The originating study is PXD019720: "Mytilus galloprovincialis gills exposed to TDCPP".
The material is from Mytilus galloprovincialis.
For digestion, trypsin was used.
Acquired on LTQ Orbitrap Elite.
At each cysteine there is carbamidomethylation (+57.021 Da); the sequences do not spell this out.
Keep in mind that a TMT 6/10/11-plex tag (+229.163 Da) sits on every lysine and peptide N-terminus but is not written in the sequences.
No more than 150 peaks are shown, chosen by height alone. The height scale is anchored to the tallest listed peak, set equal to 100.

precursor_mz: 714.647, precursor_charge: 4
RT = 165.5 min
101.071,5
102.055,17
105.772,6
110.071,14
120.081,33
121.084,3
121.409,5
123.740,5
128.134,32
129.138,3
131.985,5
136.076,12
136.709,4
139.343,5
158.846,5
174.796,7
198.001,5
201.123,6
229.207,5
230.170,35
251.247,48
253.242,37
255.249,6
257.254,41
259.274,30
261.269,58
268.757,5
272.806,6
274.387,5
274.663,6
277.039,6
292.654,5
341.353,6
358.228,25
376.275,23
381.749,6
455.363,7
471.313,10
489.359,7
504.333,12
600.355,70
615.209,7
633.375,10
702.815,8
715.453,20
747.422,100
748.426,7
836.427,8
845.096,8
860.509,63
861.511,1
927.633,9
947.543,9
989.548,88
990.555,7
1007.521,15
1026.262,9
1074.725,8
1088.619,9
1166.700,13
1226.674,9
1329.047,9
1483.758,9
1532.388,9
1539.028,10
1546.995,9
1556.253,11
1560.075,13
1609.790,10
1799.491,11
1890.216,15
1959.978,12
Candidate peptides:
  QLEFLEVQEEYIKDEQK	very strong
Modified residues: only the fixed ones
Calculated monoisotopic mass: 2854.5573 Da
Intensity explained: 49%
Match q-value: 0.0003
Protein: 26S proteasome regulatory subunit 6B (MGAL_10B004106, A0A8B6BZU0)
Taxon: Mytilus galloprovincialis
Precursor neutral mass: 2854.559 Da
Fragment annotation: 101.071 immonium Q | 102.055 immonium E | 120.081 immonium F | 121.084 immonium F 13C | 128.134 tag reporter | 129.138 tag reporter | 136.076 immonium Y | 230.170 intact tag | 358.228 b1 | 376.275 y1 | 471.313 b2 | 504.333 y2 | 600.355 b3 | 633.375 y3 | 747.422 b4 | 748.426 b4 13C | 860.509 b5 | 861.511 b5 13C | 989.548 b6 | 990.555 b6 13C | 1088.619 b7